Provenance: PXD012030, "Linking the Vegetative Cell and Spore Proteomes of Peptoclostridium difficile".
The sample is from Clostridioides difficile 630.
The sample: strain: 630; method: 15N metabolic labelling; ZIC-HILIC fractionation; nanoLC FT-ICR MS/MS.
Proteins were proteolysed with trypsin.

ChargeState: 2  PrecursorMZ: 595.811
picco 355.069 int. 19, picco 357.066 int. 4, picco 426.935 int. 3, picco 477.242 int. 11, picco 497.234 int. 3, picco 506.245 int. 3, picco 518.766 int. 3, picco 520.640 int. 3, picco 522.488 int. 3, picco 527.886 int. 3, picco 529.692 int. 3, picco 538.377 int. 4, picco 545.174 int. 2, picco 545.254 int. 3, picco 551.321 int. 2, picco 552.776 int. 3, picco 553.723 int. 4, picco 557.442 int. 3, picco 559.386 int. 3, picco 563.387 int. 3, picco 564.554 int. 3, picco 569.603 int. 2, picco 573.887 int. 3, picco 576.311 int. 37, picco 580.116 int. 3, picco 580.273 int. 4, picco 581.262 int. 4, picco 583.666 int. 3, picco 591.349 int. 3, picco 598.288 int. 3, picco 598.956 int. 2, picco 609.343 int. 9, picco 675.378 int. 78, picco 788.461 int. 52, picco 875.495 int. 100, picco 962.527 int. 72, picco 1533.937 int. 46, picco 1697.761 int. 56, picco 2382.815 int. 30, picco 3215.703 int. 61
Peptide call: NNSSLVVTNSR - 0.99
PTMs: none; Calculated mass: 1189.6051 Da; Intensity explained: 54%; Backbone bonds with an ion: 6 of 10; Source protein: tRNA modification GTPase MnmE (mnmE, Q181S7); Protein's organism: Clostridioides difficile
Ions assigned: 477.242 (y4) | 576.311 (y5) | 675.378 (y6) | 788.461 (y7) | 875.495 (y8) | 962.527 (y9) | 598.288 (b6-NH3)